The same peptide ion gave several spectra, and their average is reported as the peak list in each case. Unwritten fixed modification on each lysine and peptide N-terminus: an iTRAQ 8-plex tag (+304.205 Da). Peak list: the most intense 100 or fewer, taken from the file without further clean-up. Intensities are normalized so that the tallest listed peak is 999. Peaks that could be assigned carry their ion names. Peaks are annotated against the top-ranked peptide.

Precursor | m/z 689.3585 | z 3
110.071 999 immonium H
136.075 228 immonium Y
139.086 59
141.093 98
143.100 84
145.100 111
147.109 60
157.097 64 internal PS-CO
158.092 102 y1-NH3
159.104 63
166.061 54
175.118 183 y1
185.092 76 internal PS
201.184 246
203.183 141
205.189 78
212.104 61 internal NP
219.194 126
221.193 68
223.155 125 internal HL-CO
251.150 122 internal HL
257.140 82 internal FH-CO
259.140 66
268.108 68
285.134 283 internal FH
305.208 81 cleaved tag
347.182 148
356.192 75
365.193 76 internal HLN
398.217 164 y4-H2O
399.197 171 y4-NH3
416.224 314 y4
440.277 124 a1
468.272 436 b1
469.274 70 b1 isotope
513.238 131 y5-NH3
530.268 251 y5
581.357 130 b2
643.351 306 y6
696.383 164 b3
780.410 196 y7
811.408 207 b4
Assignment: YLDDNTIFHLNPSGR (firm)
Modifications: only the fixed ones | Theoretical neutral mass: 2065.0536 Da | Share of listed intensity explained: 77% | Protein's organism: Arabidopsis thaliana

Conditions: This sample is of Arabidopsis thaliana origin. Ions fragmented via HCD.